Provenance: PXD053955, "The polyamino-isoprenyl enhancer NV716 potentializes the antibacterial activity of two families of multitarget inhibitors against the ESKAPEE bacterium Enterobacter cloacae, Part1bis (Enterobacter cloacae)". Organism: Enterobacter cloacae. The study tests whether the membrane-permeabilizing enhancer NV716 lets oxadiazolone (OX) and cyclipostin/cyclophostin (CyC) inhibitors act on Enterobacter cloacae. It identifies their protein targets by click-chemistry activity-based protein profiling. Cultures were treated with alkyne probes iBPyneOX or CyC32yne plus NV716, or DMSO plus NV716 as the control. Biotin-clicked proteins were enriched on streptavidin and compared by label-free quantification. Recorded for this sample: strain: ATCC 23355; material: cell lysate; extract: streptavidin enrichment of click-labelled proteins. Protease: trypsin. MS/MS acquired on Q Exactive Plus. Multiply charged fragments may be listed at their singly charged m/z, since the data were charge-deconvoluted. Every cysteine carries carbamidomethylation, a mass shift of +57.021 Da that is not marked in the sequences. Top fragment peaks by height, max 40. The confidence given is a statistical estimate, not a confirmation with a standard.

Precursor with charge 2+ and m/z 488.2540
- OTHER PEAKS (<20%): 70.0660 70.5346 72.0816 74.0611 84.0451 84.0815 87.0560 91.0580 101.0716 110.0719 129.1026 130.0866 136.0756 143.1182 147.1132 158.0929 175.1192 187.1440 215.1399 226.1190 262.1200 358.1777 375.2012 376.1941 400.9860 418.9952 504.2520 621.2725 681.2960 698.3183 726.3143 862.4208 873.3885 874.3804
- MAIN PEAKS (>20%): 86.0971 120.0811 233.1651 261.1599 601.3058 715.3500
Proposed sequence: IFNPQSNR [very high, 99%]
Modifications: none
Monoisotopic mass: 974.4934 Da
Explained intensity: 79%
Backbone bonds with an ion: 6 of 7
Measured neutral mass: 974.493 Da
Explained peaks: 70.0660 [imm. P] | 84.0451 [imm. Q-NH3] | 86.0971 [imm. L/I] | 87.0560 [imm. N] | 101.0716 [imm. Q] | 120.0811 [imm. F] | 158.0929 [y1-NH3] | 175.1192 [y1] | 226.1190 [internal-PQ] | 233.1651 [a2] | 261.1599 [b2] | 262.1200 [internal-FN] | 358.1777 [y6 2+] | 375.2012 [b3] | 376.1941 [y3] | 504.2520 [y4] | 601.3058 [y5] | 698.3183 [y6-NH3] | 715.3500 [y6] | 862.4208 [y7]